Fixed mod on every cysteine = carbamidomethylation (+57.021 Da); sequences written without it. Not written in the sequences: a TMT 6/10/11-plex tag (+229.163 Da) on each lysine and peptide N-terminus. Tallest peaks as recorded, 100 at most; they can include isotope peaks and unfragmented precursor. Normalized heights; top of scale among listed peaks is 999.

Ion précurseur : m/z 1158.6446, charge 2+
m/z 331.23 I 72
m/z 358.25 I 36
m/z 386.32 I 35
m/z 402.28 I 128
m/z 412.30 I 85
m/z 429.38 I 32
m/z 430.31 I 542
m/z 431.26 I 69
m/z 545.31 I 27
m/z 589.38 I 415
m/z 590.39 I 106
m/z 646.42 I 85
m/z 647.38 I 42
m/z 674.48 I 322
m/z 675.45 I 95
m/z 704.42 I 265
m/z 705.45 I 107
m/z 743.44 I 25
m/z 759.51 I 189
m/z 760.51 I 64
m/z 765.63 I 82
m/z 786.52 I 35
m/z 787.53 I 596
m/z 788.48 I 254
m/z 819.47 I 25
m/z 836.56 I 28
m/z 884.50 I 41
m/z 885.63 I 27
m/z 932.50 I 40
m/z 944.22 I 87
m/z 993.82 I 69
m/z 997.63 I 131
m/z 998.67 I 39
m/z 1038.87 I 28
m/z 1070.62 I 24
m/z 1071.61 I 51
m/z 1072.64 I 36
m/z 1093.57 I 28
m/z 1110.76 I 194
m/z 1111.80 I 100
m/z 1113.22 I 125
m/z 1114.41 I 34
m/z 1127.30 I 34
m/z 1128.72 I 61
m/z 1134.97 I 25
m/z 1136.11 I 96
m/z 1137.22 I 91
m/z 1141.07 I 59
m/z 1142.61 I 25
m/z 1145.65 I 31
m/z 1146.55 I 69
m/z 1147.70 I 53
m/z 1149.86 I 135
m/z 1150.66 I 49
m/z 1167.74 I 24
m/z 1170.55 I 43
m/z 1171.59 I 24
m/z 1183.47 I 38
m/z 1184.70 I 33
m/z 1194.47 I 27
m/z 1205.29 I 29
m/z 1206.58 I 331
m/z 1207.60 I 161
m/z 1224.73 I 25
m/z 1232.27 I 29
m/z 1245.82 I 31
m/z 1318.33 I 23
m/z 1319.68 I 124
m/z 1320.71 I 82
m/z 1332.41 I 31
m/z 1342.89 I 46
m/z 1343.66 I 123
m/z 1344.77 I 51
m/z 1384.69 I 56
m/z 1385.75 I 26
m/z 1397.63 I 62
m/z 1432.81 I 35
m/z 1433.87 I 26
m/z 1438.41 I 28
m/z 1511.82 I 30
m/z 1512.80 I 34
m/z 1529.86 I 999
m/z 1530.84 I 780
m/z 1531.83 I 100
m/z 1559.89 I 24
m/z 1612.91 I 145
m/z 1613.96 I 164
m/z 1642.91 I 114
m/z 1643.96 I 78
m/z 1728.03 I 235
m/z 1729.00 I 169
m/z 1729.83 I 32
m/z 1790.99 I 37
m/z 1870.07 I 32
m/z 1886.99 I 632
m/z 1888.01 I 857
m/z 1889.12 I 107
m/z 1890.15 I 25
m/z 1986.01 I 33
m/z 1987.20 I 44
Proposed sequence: TVPFLPLLGGCIDDTILSR
Assignment confidence: 99%
Elemental formula: C102[13C]4H175N24[15N]O30S
Explained intensity: 81%
Bonds covered: 13 of 18
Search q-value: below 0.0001
Measured neutral mass: 2315.275 Da
Order not shown by the fragments: P3-F4, T15-R19
What each peak is: 589.38: y(5), 704.42: y(6), 819.47: y(7), 932.50: y(8), 1206.58: y(11), 1319.68: y(12), 1432.81: y(13), 1529.86: y(14), 765.63: y(14)(2+), 1642.91: y(15), 1886.99: y(17), 944.22: y(17)(2+), 1986.01: y(18), 331.23: b(1), 430.31: b(2), 674.48: b(4), 787.53: b(5), 884.50: b(6), 997.63: b(7), 1110.76: b(8), 1167.74: b(9), 1224.73: b(10), 1384.69: b(11), 1612.91: b(13), 1728.03: b(14), 358.25: y(3)-NH3, 1511.82: y(14)-H2O, 1512.80: y(14)-NH3, 1870.07: y(17)-NH3, 412.30: b(2)-H2O, 402.28: a(2), 646.42: a(4), 759.51: a(5), 1149.86: prec-H2O(2+), 431.26: b(2) M+1, 590.39: y(5) M+1, 675.45: b(4) M+1, 705.45: y(6) M+1, 788.48: b(5) M+1, 885.63: b(6) M+1, 998.67: b(7) M+1, 1111.80: b(8) M+1, 1207.60: y(11) M+1, 1320.71: y(12) M+1, 1385.75: b(11) M+1, 1433.87: y(13) M+1, 1530.84: y(14) M+1, 1613.96: b(13) M+1, 1643.96: y(15) M+1, 1729.00: b(14) M+1, 1888.01: y(17) M+1, 1987.20: y(18) M+1

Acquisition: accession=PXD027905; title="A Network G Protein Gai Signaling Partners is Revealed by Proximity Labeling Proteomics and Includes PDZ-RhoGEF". Sample organism: Homo sapiens. enzyme=trypsin. Instrument: Orbitrap Fusion; fragmentation: CID. Fragment masses are of low resolution, good to about 0.5 m/z.